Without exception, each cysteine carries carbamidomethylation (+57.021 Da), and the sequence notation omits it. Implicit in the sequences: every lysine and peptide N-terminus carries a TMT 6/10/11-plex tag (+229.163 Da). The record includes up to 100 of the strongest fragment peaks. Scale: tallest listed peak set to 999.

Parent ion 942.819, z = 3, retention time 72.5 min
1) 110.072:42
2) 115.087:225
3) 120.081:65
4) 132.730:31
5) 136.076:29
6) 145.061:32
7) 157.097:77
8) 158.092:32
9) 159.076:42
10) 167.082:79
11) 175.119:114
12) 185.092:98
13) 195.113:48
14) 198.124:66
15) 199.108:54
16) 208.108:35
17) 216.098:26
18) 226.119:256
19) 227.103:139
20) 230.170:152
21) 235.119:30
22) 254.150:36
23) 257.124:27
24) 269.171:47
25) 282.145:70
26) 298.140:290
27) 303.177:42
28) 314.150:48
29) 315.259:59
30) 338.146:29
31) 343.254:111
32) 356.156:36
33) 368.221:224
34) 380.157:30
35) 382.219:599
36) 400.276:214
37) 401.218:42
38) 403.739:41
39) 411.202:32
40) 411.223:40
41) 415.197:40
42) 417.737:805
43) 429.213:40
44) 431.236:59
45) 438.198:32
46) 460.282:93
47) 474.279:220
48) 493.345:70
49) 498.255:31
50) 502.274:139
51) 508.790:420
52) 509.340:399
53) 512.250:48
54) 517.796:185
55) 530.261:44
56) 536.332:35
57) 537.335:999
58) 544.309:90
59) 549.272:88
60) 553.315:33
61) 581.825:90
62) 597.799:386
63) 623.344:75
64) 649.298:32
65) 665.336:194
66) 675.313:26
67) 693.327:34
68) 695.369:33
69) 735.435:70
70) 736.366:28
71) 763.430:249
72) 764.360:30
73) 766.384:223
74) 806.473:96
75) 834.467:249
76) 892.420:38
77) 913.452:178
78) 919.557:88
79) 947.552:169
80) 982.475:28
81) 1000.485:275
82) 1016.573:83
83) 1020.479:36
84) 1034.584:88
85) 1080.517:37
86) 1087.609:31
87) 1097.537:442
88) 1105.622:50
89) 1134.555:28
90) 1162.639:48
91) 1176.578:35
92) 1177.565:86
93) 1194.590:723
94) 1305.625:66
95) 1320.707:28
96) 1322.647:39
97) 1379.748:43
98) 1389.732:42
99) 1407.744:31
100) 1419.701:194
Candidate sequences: {"LGHPEALSAGTGSPQPPSFTYAQQR": "99%"}
Mods: only the fixed ones; Elemental formula: C122[13C]4H193N34[15N]O39; Intensity explained: 89%; Bond coverage: 22 of 24; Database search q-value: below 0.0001; Protein match: Zyxin (ZYX, Q15942); Protein positions: 296-320; Observed mass: 2825.435 Da; Order taken from the database: P4-E5, T11-G12
Fragment ions:
175.12	y(1)
303.18	y(2)
431.24	y(3)
502.27	y(4)
665.34	y(5)
766.38	y(6)
913.45	y(7)
1000.49	y(8)
1097.54	y(9)
549.27	y(9)(2+)
1194.59	y(10)
597.80	y(10)(2+)
1322.65	y(11)
1419.70	y(12)
343.25	b(1)
400.28	b(2)
537.34	b(3)
269.17	b(3)(2+)
763.43	b(5)
382.22	b(5)(2+)
834.47	b(6)
417.74	b(6)(2+)
947.55	b(7)
474.28	b(7)(2+)
1034.58	b(8)
517.80	b(8)(2+)
1105.62	b(9)
553.32	b(9)(2+)
1162.64	b(10)
581.83	b(10)(2+)
1320.71	b(12)
1407.74	b(13)
158.09	y(1)-17
982.48	y(8)-18
1080.52	y(9)-17
1176.58	y(10)-18
1177.57	y(10)-17
1305.63	y(11)-17
1016.57	b(8)-18
508.79	b(8)-18(2+)
1087.61	b(9)-18
544.31	b(9)-18(2+)
623.34	b(11)-18(2+)
1389.73	b(13)-18
695.37	b(13)-18(2+)
315.26	a(1)
509.34	a(3)
735.44	a(5)
806.47	a(6)
919.56	a(7)
1379.75	a(13)
145.06	internal GS
157.10	internal SP-28
159.08	internal SA
167.08	internal SP-18
185.09	internal SP
195.11	internal PP
198.12	internal PQ-28
199.11	internal PE-28
216.10	internal SAG
226.12	internal PQ
227.10	internal PE
235.12	internal HP
257.12	internal QQ
282.15	internal PPS
298.14	internal PEA
411.22	internal PEAL
429.21	internal PPSF
498.26	internal PEALS
530.26	internal PPSFT
693.33	internal PPSFTY
110.07	Imm-H
120.08	Imm-F
136.08	Imm-Y
230.17	cleaved tag

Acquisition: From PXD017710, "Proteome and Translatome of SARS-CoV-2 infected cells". Biological source: Homo sapiens. Sample conditions: run type: fraction series; material: cells; fraction: 7. For digestion, trypsin was used. The instrument in this experiment was Q Exactive HF; ions were fragmented by HCD.